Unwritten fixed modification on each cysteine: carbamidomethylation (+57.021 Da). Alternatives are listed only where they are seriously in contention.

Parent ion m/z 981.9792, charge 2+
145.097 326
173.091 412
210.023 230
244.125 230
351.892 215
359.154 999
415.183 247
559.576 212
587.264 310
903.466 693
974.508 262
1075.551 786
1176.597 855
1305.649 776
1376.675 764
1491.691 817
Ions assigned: b4 = 359.154 | y11 = 1176.597 | y14 = 1491.691 | y10 = 1075.551 | y12 = 1305.649 | y13 = 1376.675 | y8 = 903.466 | b2 = 173.091 | a2 = 145.097 | b6 = 587.264 | y9 = 974.508 | b3 = 244.125
Call: TAADLDAETTATQDLDLAK (99%)
Modified residues: none | Monoisotopic mass: 1961.9429 Da | Precursor mass error: +0.5 ppm | Intensity explained: 89% | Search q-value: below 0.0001 | From protein: Metal-sulfur cluster biosynthetic protein (RAM_14405, A0A9R0U846) | Position in protein: 14-32 | Order taken from the database: T1-A2, T12-K19

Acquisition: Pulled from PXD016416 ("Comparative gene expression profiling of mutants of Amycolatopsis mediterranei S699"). The sample is from Amycolatopsis mediterranei S699. The sample: material: cells. Proteins were digested with trypsin. Spectra from Q Exactive.